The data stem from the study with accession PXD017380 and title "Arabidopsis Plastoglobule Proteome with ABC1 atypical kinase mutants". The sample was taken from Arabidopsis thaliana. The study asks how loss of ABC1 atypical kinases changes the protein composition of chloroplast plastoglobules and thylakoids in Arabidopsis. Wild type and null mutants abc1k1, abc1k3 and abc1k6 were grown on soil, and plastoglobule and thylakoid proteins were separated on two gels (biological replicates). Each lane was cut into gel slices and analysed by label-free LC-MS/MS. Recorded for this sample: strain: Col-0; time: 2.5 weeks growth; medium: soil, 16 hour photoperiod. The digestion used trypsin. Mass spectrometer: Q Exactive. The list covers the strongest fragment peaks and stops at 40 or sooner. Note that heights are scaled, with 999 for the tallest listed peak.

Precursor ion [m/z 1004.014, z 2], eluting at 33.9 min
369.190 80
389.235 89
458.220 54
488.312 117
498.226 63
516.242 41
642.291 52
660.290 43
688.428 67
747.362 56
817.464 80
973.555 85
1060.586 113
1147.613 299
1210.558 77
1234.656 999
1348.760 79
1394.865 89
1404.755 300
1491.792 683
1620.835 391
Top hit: ESVAESGISSSGVETVVLEK (confidence 99%)
Modified residues: none; Formula: C84H143N21O35; Matched intensity: 86%
Peak labels: 1234.656 is y12 | 1491.792 is y15 | 1620.835 is y16 | 1404.755 is y14 | 1147.613 is y11 | 488.312 is y4 | 1060.586 is y10 | 389.235 is y3 | 973.555 is y9 | 817.464 is y7 | 688.428 is y6 | 498.226 is b5-H2O | 660.290 is b7